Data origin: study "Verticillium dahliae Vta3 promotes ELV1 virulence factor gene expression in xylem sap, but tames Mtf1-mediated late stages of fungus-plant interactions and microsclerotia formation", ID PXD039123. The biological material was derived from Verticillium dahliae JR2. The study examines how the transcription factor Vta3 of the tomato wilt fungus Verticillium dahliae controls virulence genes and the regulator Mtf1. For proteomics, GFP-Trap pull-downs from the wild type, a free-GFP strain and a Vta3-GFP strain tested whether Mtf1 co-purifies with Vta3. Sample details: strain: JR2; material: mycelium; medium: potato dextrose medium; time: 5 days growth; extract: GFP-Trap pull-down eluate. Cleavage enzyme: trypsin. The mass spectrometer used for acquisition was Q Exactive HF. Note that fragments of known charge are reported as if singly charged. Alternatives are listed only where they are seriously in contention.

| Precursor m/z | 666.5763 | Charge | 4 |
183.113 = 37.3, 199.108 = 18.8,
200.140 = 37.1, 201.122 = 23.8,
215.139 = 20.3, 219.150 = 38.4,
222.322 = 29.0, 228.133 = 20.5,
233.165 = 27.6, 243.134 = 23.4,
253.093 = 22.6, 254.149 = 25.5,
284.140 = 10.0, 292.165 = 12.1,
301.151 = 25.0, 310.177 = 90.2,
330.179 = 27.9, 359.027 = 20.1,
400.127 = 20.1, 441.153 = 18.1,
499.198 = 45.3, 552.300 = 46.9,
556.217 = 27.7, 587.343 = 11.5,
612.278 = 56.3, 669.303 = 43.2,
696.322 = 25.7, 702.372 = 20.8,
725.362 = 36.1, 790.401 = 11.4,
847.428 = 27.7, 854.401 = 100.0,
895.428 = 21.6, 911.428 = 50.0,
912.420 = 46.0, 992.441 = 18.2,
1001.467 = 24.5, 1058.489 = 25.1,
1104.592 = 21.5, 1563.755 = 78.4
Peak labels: no assignments
Proposed sequence: none found
Measured neutral mass: 2662.276 Da